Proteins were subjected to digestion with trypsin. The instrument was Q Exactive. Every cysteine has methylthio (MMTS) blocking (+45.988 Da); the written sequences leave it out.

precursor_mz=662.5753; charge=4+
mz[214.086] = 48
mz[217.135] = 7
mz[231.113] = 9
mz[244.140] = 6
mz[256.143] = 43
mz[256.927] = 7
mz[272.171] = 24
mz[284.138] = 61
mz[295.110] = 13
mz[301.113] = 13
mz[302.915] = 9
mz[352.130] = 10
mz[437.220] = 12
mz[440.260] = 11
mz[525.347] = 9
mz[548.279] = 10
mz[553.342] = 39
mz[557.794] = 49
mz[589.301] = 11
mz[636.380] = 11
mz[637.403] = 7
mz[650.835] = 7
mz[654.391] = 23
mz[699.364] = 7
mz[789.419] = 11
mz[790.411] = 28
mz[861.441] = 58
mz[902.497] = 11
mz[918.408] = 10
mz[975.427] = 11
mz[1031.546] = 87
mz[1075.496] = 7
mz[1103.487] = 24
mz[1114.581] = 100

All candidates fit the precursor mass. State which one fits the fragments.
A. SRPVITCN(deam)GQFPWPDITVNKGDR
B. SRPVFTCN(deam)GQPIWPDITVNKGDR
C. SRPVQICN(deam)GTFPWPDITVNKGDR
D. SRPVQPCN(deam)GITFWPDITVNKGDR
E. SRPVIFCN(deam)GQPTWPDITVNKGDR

Choice A, SRPVITCN(deam)GQFPWPDITVNKGDR. Matched b and y ions per candidate: 14 for A, 8 for B, 10 for C, 8 for D and 9 for E.

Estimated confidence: 98%
Assigned peaks: 244.140 -> b2+, 256.143 -> int PW-CO, 284.138 -> int PW, 301.113 -> int N(deam)GQ, 440.260 -> b4+, 525.347 -> a5+, 553.342 -> b5+, 557.794 -> y10++, 589.301 -> y5+, 636.380 -> b6-H2O+, 650.835 -> y11++, 654.391 -> b6+, 699.364 -> y12++, 789.419 -> y7+, 902.497 -> y8+, 918.408 -> b8+, 975.427 -> b9+, 1075.496 -> a10+, 1103.487 -> b10+, 1114.581 -> y10+